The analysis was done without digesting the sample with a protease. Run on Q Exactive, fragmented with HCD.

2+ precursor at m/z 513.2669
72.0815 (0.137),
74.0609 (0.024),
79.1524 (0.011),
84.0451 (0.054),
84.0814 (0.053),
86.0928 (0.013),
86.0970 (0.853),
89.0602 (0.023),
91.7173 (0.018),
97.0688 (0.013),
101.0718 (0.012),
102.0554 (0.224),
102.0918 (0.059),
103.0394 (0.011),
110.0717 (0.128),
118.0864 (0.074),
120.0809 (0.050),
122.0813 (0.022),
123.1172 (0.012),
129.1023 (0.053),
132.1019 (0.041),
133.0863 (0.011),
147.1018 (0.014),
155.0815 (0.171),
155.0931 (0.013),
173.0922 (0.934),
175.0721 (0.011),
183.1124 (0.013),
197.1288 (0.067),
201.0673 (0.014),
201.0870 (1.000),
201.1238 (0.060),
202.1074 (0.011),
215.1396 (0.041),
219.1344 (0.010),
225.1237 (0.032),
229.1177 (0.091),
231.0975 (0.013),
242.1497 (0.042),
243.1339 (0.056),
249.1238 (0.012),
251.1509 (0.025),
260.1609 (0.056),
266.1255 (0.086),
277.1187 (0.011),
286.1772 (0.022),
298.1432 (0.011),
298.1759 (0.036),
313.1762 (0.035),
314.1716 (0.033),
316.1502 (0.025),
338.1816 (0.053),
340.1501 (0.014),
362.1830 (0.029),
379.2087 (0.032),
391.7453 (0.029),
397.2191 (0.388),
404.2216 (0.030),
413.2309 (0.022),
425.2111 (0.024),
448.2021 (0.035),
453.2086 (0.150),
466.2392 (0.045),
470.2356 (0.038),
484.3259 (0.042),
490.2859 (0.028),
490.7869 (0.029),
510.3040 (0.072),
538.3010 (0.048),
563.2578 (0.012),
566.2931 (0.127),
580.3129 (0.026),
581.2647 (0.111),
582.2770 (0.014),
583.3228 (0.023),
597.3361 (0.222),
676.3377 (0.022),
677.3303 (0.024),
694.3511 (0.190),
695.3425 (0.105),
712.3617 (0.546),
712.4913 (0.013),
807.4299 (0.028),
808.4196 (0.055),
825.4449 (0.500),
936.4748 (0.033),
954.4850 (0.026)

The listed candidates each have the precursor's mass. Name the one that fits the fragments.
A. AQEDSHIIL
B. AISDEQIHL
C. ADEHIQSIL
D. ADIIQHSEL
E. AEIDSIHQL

Option: E; peptide: AEIDSIHQL. b and y ion matches: 2 for A, 3 for B, 2 for C, 2 for D and 11 for E.

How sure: 99%
Ions assigned:
  84.0451 imm(E-H2O)
  86.0970 imm(L/I)
  101.0718 imm(Q)
  102.0554 imm(E)
  110.0717 imm(H)
  132.1019 y1
  173.0922 a2
  183.1124 int SI-H2O
  201.0870 b2
  201.1238 int SI
  229.1177 int ID
  242.1497 y2-H2O
  243.1339 y2-NH3
  251.1509 int IH
  260.1609 y2
  266.1255 int HQ
  286.1772 a3
  314.1716 b3
  316.1502 int IDS
  338.1816 int SIH
  379.2087 y3-H2O
  397.2191 y3
  404.2216 y7-H2O^2
  413.2309 y7^2
  453.2086 int DSIH
  466.2392 int SIHQ
  510.3040 y4
  580.3129 y5-NH3
  597.3361 y5
  694.3511 y6-H2O
  695.3425 y6-NH3
  712.3617 y6
  807.4299 y7-H2O
  808.4196 y7-NH3
  825.4449 y7
  936.4748 y8-H2O
  954.4850 y8